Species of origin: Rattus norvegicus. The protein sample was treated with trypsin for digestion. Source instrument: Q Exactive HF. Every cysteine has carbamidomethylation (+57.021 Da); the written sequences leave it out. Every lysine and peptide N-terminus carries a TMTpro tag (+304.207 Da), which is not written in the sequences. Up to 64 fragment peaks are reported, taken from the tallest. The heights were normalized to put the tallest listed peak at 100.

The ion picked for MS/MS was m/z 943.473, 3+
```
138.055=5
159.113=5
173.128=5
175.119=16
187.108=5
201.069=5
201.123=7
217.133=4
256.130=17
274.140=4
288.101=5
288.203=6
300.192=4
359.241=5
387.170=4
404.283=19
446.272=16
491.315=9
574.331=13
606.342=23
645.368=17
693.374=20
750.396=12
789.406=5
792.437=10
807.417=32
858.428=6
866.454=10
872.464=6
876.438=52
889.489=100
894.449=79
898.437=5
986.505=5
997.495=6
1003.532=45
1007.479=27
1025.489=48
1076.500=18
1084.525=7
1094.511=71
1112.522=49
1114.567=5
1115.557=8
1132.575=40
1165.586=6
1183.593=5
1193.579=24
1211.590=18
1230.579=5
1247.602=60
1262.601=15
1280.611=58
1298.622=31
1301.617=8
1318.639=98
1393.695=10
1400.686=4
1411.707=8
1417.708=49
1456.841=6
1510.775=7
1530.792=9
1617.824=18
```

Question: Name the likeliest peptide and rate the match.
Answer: VSN(deam)SGGSMSVSLVADENPFAQSALR [99%]

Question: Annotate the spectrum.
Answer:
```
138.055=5 [?]
159.113=5 [internal SV-CO]
173.128=5 [internal SL-CO]
175.119=16 [y1]
187.108=5 [internal SV]
201.069=5 [?]
201.123=7 [internal SL]
217.133=4 [?]
256.130=17 [internal SVS-H2O]
274.140=4 [internal SVS]
288.101=5 [?]
288.203=6 [y2]
300.192=4 [internal VSL]
359.241=5 [y3]
387.170=4 [?]
404.283=19 [b1]
446.272=16 [y4]
491.315=9 [b2]
574.331=13 [y5]
606.342=23 [b3]
645.368=17 [y6]
693.374=20 [b4]
750.396=12 [b5]
789.406=5 [b6-H2O]
792.437=10 [y7]
807.417=32 [b6]
858.428=6 [?]
866.454=10 [a7]
872.464=6 [y8-NH3]
876.438=52 [b7-H2O]
889.489=100 [y8]
894.449=79 [b7]
898.437=5 [?]
986.505=5 [y9-NH3]
997.495=6 [a8]
1003.532=45 [y9]
1007.479=27 [b8-H2O]
1025.489=48 [b8]
1076.500=18 [?]
1084.525=7 [a9]
1094.511=71 [b9-H2O]
1112.522=49 [b9]
1114.567=5 [y10-H2O]
1115.557=8 [y10-NH3]
1132.575=40 [y10]
1165.586=6 [?]
1183.593=5 [a10]
1193.579=24 [b10-H2O]
1211.590=18 [b10]
1230.579=5 [y11-NH3]
1247.602=60 [y11]
1262.601=15 [?]
1280.611=58 [b11-H2O]
1298.622=31 [b11]
1301.617=8 [y12-NH3]
1318.639=98 [y12]
1393.695=10 [b12-H2O]
1400.686=4 [y13-NH3]
1411.707=8 [b12]
1417.708=49 [y13]
1456.841=6 [?]
1510.775=7 [b13]
1530.792=9 [y14]
1617.824=18 [y15]
```

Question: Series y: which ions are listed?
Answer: y1, y2, y3, y4, y5, y6, y7, y8, y9, y10, y11, y12, y13, y14 and y15.

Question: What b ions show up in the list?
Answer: b1, b2, b3, b4, b5, b6, b7, b8, b9, b10, b11, b12 and b13.

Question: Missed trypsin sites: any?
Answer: There are none.

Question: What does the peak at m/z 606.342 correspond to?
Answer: The ion b3 accounts for m/z 606.342: the first 3 residues (VSN), charge 1+.